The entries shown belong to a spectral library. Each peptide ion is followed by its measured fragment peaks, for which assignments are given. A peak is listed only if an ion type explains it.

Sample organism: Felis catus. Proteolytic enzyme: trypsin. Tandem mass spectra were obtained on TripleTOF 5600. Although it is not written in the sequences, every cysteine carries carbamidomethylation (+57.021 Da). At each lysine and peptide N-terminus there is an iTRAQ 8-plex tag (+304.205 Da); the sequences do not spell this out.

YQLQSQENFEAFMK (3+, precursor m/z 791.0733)
451.315 Th, 100 y1 / 596.338 Th, 89 b2 / 837.477 Th, 87 b4 / 468.270 Th, 79 b1 / 582.354 Th, 52 y2 / 729.419 Th, 44 y3 /
709.428 Th, 37 b3 / 136.075 Th, 37 imm(Y) / 800.464 Th, 28 y4 / 216.097 Th, 22 int. QS / 929.508 Th, 21 y5 / 1295.662 Th, 18 b8 /
440.278 Th, 16 a1 / 1181.609 Th, 16 b7 / 277.116 Th, 16 int. FE / 681.420 Th, 15 a3 / 348.154 Th, 13 int. FEA / 1052.569 Th, 13 b6
Estimated confidence: 99%

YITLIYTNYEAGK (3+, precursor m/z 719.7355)
795.486 Th, 100 b4 / 908.571 Th, 80 b5 / 136.077 Th, 75 imm(Y) / 682.400 Th, 63 b3 / 468.271 Th, 62 b1 / 579.377 Th, 46 y3 /
508.335 Th, 45 y2 / 581.354 Th, 43 b2 / 777.481 Th, 30 b4-H2O / 708.411 Th, 27 y4 / 451.315 Th, 24 y1 / 305.210 Th, 18 tag ion /
440.280 Th, 11 a1 / 664.395 Th, 10 b3-H2O / 553.360 Th, 9 a2 / 1071.621 Th, 9 b6 / 216.098 Th, 8 int. TN / 871.466 Th, 7 y5 /
293.113 Th, 6 int. YE / 985.525 Th, 5 y6 / 1154.674 Th, 5 b7-H2O / 880.572 Th, 4 a5
Estimated confidence: 99%

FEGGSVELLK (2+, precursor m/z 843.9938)
1686.986 Th, 100 precursor / 451.314 Th, 19 y1 / 452.281 Th, 10 b1 / 1010.513 Th, 9 b7 / 581.333 Th, 6 b2 / 1123.581 Th, 6 b8 /
305.210 Th, 5 tag ion / 1236.672 Th, 5 b9 / 424.280 Th, 5 a1 / 881.467 Th, 5 b6 / 564.398 Th, 3 y2 / 764.383 Th, 3 b5-H2O /
782.386 Th, 3 b5 / 1105.601 Th, 3 b8-H2O / 695.374 Th, 2 b4 / 677.481 Th, 2 y3 / 754.398 Th, 2 a5 / 638.346 Th, 2 b3 /
553.328 Th, 2 a2
Estimated confidence: 99%